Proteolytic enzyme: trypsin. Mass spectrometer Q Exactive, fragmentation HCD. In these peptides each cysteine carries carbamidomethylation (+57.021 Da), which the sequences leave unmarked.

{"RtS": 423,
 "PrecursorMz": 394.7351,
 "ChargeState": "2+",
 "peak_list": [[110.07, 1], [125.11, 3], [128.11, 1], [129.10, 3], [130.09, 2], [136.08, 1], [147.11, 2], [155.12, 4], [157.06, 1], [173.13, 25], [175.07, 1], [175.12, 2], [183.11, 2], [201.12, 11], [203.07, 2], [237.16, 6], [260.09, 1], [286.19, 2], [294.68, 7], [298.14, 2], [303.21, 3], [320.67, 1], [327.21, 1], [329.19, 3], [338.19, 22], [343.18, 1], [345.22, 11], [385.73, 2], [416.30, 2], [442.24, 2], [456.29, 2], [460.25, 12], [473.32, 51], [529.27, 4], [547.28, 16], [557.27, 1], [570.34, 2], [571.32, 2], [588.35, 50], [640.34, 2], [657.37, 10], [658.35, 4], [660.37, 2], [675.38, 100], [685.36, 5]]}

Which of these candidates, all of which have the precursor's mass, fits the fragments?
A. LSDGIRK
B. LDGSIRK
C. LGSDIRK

Option A. Matching the b and y ions to the spectrum gives 10 for A, 5 for B and 5 for C.

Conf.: secure, 99%
Assigned peaks: {"675.38": "y6", "473.32": "y4", "588.35": "y5", "173.13": "a2", "338.19": "y6++", "201.12": "b2", "657.37": "y6-H2O", "294.68": "y5++", "237.16": "y4++", "658.35": "y6-NH3", "129.10": "y1-H2O", "329.19": "y6-H2O++", "303.21": "y2", "416.30": "y3", "571.32": "y5-NH3", "203.07": "internal SD", "570.34": "y5-H2O", "442.24": "internal DGIR", "286.19": "y2-NH3", "298.14": "b3-H2O", "456.29": "y4-NH3", "147.11": "y1", "385.73": "precursor-H2O++", "183.11": "b2-H2O", "130.09": "y1-NH3", "175.07": "internal SD-CO", "327.21": "internal GIR", "260.09": "internal SDG"}